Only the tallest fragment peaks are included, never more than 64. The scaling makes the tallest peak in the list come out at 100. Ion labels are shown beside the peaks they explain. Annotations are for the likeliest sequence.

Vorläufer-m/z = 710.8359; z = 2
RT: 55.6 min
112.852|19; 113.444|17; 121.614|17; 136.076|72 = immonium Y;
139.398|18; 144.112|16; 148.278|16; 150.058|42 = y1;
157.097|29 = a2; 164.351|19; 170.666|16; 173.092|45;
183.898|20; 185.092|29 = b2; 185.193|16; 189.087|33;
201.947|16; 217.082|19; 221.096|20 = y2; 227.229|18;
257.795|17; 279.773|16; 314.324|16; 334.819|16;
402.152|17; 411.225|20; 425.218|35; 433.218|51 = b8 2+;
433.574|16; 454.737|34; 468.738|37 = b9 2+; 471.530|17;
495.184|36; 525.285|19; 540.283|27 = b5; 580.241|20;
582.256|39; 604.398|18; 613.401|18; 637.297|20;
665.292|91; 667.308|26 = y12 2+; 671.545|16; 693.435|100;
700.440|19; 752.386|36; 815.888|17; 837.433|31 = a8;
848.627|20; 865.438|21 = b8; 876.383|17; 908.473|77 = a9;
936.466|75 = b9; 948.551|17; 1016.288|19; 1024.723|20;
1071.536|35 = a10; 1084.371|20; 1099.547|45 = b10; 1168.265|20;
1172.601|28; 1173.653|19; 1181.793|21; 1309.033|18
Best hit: SPQARPNNAYTAM
Confidence: 99%
Mods: none
Formula: C59H93N19O20S
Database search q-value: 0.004
Species: Homo sapiens

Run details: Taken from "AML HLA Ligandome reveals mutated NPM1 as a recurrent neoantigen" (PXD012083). The sample comes from Homo sapiens. Peptides analyzed as is, no protease digest. Ion dissociation was performed by HCD.